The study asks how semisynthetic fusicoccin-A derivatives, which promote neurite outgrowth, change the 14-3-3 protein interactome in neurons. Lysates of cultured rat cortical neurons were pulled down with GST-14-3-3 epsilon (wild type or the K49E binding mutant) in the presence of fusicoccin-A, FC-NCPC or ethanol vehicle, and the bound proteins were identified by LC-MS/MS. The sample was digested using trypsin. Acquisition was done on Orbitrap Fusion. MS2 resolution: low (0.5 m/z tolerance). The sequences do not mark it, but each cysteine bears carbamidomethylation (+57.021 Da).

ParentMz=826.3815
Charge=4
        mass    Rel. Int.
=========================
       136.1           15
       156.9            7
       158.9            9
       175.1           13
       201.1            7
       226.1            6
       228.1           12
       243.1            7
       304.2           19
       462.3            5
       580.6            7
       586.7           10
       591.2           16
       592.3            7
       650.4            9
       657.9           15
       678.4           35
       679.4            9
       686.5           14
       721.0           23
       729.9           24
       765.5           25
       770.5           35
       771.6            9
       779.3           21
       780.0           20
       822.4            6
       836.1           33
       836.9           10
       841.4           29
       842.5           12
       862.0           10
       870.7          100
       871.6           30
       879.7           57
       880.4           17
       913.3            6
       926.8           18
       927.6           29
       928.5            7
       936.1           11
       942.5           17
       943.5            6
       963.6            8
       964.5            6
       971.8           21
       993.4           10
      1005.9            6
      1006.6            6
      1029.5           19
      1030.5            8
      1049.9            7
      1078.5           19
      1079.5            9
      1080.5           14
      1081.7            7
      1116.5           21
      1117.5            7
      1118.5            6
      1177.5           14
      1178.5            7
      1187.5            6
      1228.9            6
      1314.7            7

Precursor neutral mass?
The value is 3301.497 Da, the product of (m/z − 1.00728) and 4.

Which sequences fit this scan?
SGSFRDPTDDVHGSVLSLASSASSTYSSAEER [0.99]

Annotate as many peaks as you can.
ion	m/z
b(17)-H2O++	870.7
b(17)++	879.7
b(15)-H2O++	770.5
y(6)	678.4
b(16)++	836.1
y(7)	841.4
b(14)++ or b(22)+++	729.9
y(10)	1116.5
b(19)++	971.8
b(15)++	779.3
y(2)	304.2
y(9)	1029.5
b(10)	1078.5
y(8)	942.5
y(5)	591.2
imm(Y)	136.1
b(12)++	657.9
b(11)	1177.5
b(13)++	686.5
y(1)	175.1
y(7) isotope	842.5
b(18)++	936.1
b(17)+++	586.7
b(10) isotope	1079.5
y(6) isotope	679.4
b(6)	650.4
y(9) isotope	1030.5
b(12)	1314.7
y(10) isotope	1117.5
b(11) isotope	1178.5
y(5) isotope	592.3
y(8) isotope	943.5
y(11)	1187.5

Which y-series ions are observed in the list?
y1, y2, y5, y6, y7, y8, y9, y10 and y11.

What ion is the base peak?
It is b(17)-H2O++ at m/z 870.7: the first 17 residues (SGSFRDPTDDVHGSVLS), charge 2+ after loss of water.

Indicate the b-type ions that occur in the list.
b6, b10, b11, b12, b13, b15, b16, b17, b18 and b19.

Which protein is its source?
Neuron navigator 1 (Nav1, D4A5I4), residues 1321 to 1352 (other genes whose proteins hold it: 1).